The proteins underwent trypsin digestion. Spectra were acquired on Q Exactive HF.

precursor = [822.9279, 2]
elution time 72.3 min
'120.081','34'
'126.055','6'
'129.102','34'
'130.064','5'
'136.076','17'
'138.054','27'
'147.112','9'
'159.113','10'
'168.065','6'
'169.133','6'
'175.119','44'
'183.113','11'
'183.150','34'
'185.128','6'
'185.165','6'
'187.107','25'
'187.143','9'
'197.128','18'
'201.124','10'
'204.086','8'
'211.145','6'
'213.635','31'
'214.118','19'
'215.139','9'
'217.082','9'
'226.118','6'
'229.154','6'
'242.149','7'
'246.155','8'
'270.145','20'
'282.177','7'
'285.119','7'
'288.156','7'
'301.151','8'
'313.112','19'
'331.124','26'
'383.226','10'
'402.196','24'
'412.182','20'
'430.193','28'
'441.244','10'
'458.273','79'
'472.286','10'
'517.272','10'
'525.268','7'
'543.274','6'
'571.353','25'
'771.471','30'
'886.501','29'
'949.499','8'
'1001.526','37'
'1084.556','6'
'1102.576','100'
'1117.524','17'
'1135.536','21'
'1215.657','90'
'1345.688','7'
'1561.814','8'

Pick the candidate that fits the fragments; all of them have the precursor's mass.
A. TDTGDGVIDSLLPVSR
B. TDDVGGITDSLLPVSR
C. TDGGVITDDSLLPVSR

(C)

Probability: 0.99
Fragment matches: VS-CO internal at 159.113; PV-CO internal at 169.133; y1 at 175.119; SL-H2O internal at 183.113; LP-CO internal at 183.150; VS internal at 187.107; IT-CO internal at 187.143; PV internal at 197.128; SL internal at 201.124; LP internal at 211.145; GGV internal at 214.118; IT internal at 215.139; b2 at 217.082; b4-H2O at 313.112; b4 at 331.124; a5 at 402.196; b5-H2O at 412.182; b5 at 430.193; y4-NH3 at 441.244; y4 at 458.273; b6-H2O at 525.268; b6 at 543.274; y5 at 571.353; y7 at 771.471; y8 at 886.501; y9 at 1001.526; y10-H2O at 1084.556; y10 at 1102.576; y11 at 1215.657